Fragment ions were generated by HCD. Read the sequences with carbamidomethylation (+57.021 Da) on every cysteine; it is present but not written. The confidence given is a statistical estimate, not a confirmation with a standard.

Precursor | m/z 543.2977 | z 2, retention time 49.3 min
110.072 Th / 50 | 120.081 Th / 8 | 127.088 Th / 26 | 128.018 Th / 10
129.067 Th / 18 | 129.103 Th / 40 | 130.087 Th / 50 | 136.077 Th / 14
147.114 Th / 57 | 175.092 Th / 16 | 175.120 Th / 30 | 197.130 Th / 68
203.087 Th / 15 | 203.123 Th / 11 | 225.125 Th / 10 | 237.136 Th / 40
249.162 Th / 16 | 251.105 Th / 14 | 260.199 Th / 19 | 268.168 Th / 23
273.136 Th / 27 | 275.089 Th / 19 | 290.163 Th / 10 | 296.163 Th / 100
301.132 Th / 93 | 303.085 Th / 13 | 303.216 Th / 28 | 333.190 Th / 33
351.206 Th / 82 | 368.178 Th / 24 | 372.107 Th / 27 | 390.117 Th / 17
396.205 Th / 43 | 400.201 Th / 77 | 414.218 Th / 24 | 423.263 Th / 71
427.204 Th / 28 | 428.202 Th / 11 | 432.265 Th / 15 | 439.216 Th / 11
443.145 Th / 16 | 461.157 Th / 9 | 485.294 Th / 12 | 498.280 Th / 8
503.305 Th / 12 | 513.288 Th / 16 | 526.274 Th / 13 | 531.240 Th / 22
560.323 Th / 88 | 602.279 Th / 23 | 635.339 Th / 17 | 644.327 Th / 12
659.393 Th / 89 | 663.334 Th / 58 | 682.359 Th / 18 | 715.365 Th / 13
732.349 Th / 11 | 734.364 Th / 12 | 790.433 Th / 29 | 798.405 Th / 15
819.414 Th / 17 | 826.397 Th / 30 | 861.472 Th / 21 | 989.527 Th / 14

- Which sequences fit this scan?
  [Gln->pyro-Glu]-QIAMVHYIK
Assignment confidence: 0.99

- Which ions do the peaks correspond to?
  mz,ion
296.163,b3
301.132,internal HY
659.393,y5
560.323,y4
400.201,internal VHY
423.263,y3
197.130,a2
663.334,b6
147.114,y1
110.072,H immonium
130.087,y1-NH3
237.136,internal VH
129.103,y1-H2O
826.397,b7
790.433,y6
427.204,b4
273.136,internal HY-CO
368.178,internal MVH
414.218,internal HYI
268.168,a3
531.240,internal MVHY
861.472,y7
260.199,y2
635.339,a6
175.092,internal AM-CO
513.288,internal VHYI
203.087,internal AM
798.405,a7
136.077,Y immonium
526.274,b5
439.216,internal AMVH
225.125,b2
498.280,a5

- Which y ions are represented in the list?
  y1, y2, y3, y4, y5, y6 and y7.

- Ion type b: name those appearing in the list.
  b2, b3, b4, b5, b6 and b7.